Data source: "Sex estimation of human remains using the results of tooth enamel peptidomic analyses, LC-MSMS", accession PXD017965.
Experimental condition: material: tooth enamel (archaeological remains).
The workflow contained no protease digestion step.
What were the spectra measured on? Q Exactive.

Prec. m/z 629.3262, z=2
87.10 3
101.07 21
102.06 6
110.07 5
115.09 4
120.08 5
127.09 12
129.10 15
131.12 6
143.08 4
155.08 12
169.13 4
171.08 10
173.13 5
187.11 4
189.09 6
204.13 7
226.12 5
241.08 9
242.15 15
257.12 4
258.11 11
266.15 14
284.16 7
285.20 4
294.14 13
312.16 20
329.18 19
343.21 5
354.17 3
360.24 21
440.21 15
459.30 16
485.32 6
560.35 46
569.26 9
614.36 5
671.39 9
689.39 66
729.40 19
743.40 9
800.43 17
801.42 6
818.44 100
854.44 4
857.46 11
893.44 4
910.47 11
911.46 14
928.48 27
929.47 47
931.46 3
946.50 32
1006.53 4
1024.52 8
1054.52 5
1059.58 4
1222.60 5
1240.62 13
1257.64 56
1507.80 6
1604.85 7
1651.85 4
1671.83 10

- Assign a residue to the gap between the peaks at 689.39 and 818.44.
  The residue matching the gap of 129.05 is glutamate (E), residue mass 129.04.

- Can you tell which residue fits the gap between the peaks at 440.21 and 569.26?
  The gap comes to 129.05. The residue that fits is glutamate (E), residue mass 129.04.

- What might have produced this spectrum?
  (pyro)-QSLQEETVRKG
Conf.: 0.99

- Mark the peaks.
  y2 +KG 204.13, y3 +R 360.24, y4 +V 459.30, y5 +T 560.35, y6 +E 689.39, y7 +E 818.44, y8 +Q 946.50, y9 +L 1059.58, b3 +(pyro)-QSL 312.16, b4 +Q 440.21, b5 +E 569.26, b9 1054.52, y2-NH3 187.11, y3-NH3 343.21, y6-H2O 671.39, y7-H2O 800.43, y8-H2O 928.48, y8-NH3 929.47, b3-H2O 294.14, a2 171.08, a3 284.16, precursor 1257.64, internal LQ 242.15, internal QE 258.11, internal RK 285.20, internal SLQ 329.18, internal TVRK 485.32, immonium Q 101.07, immonium E 102.06

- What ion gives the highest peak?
  mz=818.44; ion=y7; description=the last 7 residues (EETVRKG), charge 1+

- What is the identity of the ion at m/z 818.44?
  At m/z 818.44 the ion is y7, which denotes the last 7 residues (EETVRKG), charge 1+.

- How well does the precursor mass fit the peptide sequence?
  The calculated m/z equals 629.3253; accordingly, the error equals +1.4 ppm.